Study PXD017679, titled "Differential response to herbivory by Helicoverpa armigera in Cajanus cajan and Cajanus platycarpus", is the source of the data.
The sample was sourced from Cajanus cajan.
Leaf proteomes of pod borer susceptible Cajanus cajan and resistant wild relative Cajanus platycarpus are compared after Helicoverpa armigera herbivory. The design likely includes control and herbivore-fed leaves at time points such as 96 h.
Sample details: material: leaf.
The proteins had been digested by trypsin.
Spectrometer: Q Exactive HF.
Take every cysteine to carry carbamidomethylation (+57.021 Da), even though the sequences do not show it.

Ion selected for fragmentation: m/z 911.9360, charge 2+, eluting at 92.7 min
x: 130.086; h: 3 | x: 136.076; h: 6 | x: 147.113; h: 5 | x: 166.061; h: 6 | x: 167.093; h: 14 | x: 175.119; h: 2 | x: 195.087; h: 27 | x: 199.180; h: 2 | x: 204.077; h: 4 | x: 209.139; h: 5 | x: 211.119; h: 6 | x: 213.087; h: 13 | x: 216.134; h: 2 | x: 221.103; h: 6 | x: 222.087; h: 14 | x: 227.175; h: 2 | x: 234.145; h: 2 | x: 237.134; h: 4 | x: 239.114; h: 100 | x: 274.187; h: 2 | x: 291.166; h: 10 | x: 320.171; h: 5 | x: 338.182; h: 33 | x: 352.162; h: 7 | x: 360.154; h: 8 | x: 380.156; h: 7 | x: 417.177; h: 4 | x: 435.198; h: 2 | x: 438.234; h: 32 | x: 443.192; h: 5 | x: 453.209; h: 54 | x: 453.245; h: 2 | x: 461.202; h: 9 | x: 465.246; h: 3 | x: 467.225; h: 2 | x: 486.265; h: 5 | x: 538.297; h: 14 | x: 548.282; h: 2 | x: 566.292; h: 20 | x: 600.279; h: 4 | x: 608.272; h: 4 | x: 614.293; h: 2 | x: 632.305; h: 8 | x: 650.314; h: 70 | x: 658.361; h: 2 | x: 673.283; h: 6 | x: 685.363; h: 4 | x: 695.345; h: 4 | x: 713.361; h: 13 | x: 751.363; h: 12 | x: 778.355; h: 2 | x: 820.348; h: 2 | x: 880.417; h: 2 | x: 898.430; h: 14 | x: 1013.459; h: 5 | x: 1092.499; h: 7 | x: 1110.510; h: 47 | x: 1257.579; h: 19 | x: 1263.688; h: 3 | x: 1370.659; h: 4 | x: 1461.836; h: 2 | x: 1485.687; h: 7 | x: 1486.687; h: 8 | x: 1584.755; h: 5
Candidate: THVDIFPDFTPDFGSK
Est. probability: 0.99
Mods: none
Chemical formula: C85H119N19O26
Theoretical neutral mass: 1821.8574 Da
Bonds covered: 13 of 15
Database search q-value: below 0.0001
Stretches of unproven order: T1-H2, P11-D12
Identified fragments: 239.114 b2; 650.314 y6; 453.209 b4; 1110.510 y10; 338.182 b3; 438.234 y4; 566.292 b5; 1257.579 y11; 538.297 a5; 898.430 y8; 213.087 int(PD); 713.361 b6; 751.363 y7; 291.166 y3; 461.202 int(PDFT); 360.154 int(FPD); 632.305 y6-H2O; 1486.687 y13 13C; 1485.687 y13; 352.162 int(HVD); 1092.499 y10-H2O; 221.103 b2-H2O; 673.283 int(PDFTPD); 211.119 a2; 147.113 y1; 1013.459 y9; 1584.755 y14; 209.139 int(HV-CO); 320.171 b3-H2O; 237.134 int(HV); 1370.659 y12; 417.177 int(PDFG); 685.363 a6; 695.345 b6-H2O; 465.246 int(HVDI); 130.086 y1-NH3; 880.417 y8-H2O; 435.198 b4-H2O; 234.145 y2; 216.134 y2-H2O; 548.282 b5-H2O